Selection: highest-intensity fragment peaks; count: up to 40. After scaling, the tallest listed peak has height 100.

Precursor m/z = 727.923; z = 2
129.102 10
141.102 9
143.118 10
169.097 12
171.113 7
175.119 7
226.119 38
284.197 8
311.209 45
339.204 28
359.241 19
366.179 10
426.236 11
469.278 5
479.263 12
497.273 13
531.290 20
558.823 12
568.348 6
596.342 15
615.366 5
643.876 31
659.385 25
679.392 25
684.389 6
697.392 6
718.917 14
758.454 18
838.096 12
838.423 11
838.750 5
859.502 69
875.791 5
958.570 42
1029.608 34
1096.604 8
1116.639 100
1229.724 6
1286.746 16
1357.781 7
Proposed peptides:
  PAGISAVTVKGDIAR (99%)
Mods: none
Bond coverage: 12 of 14
Protein: A-type ATP synthase subunit A (atpA, Q6LYE7)
Measured neutral mass: 1453.831 Da
Residues the ladder does not order: G11-D12, I13-A14
Interpreted peaks:
* 1116.639 = y11
* 859.502 = y8
* 311.209 = a4
* 958.570 = y9
* 226.119 = b3
* 1029.608 = y10
* 643.876 = y13^2
* 339.204 = b4
* 679.392 = y14^2
* 659.385 = y6
* 531.290 = y5
* 359.241 = y3
* 758.454 = y7
* 1286.746 = y13
* 596.342 = b7
* 718.917 = precursor-H2O^2
* 497.273 = b6
* 558.823 = y11^2
* 169.097 = b2
* 479.263 = b6-H2O
* 426.236 = b5
* 143.118 = internal-GI-CO
* 141.102 = a2
* 1096.604 = b12
* 175.119 = y1
* 1357.781 = y14
* 171.113 = internal-GI
* 1229.724 = y12
* 697.392 = b8
* 568.348 = a7
* 615.366 = y12^2
* 469.278 = a6

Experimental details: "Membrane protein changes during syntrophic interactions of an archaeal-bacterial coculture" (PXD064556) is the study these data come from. The study covers Nitratidesulfovibrio vulgaris str. Hildenborough and Methanococcus maripaludis S2. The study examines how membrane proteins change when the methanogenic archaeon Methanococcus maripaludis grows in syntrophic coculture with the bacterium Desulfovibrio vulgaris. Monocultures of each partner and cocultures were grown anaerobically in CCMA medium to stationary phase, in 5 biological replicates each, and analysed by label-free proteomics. Experimental condition: treatment: monoculture; material: whole cells; medium: CCMA medium, anaerobic, 37 °C; time: stationary phase. The digesting enzyme was trypsin. Which instrument and fragmentation? Orbitrap Exploris 480 and HCD.